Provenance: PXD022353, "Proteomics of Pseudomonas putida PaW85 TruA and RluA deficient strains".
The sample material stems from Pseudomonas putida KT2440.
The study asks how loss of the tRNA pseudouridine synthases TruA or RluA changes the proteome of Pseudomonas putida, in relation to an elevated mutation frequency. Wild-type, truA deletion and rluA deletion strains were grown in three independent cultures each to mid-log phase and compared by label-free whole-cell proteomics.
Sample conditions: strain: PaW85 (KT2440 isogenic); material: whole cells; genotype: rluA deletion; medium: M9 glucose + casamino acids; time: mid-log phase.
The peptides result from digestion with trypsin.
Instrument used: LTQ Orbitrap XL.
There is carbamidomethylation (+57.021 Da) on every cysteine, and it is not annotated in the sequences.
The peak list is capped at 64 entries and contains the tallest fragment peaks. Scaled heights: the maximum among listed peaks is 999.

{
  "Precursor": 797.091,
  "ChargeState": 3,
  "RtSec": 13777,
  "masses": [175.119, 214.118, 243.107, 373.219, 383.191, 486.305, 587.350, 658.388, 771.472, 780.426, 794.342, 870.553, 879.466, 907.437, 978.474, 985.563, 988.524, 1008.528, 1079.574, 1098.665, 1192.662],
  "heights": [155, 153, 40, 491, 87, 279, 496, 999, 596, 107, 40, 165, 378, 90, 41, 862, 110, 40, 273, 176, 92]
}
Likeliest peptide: AAAFDGNFIAANQIDVLATLPTR
Chance of being right: 99%
PTMs: none; Elemental formula: C107H169N29O33; Monoisotopic mass: 2388.2438 Da; Cleavages seen: 13 of 22; Source protein: Large ribosomal subunit protein uL10 (rplJ, Q88QP3); Residues whose order the peaks leave open: F4-F8, A11-Q13, P21-T22
Assignments: 175.119 is y1 | 373.219 is y3 | 486.305 is y4 | 587.350 is y5 | 658.388 is y6 | 771.472 is y7 | 870.553 is y8 | 985.563 is y9 | 1098.665 is y10 | 214.118 is b3 | 794.342 is b8 | 907.437 is b9 | 978.474 is b10 | 1079.574 is y20-H2O^2 | 243.107 is int(NQ)